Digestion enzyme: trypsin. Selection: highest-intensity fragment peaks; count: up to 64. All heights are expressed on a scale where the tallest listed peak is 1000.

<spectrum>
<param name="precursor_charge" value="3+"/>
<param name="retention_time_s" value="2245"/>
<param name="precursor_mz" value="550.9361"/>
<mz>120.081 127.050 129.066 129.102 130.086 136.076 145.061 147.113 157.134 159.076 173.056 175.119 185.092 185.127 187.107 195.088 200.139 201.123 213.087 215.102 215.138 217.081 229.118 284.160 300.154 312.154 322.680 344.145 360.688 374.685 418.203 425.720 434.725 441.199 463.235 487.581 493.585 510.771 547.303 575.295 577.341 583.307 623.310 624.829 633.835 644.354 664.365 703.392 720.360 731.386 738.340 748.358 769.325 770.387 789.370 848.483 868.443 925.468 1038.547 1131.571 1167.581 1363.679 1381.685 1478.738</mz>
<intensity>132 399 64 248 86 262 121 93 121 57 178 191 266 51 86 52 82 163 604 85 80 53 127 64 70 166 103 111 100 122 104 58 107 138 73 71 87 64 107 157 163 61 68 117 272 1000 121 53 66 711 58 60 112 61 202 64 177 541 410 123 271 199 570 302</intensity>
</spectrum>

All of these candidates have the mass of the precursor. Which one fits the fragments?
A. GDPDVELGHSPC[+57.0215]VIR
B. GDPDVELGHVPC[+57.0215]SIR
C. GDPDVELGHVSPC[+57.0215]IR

A fits best. For the b and y ions, the match counts are 15 for A, 12 for B and 12 for C.

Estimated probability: 99%
Annotated peaks: {"145.061": "a2", "173.056": "b2", "175.119": "y1", "185.092": "SP internal", "187.107": "DV-CO internal", "195.088": "GH internal", "201.123": "VE-CO internal", "213.087": "DP internal", "215.102": "DV internal", "229.118": "VE internal", "300.154": "ELG internal", "312.154": "PDV internal", "322.680": "y5++", "344.145": "DVE internal", "425.720": "y7-H2O++", "434.725": "y7++", "441.199": "PDVE internal", "463.235": "y8++", "493.585": "y13+++", "510.771": "y9-H2O++", "547.303": "y4", "575.295": "y10-H2O++", "624.829": "y11-H2O++", "633.835": "y11++", "644.354": "y5", "731.386": "y6", "868.443": "y7", "925.468": "y8", "1038.547": "y9", "1167.581": "y10", "1363.679": "y12-H2O", "1381.685": "y12", "1478.738": "y13"}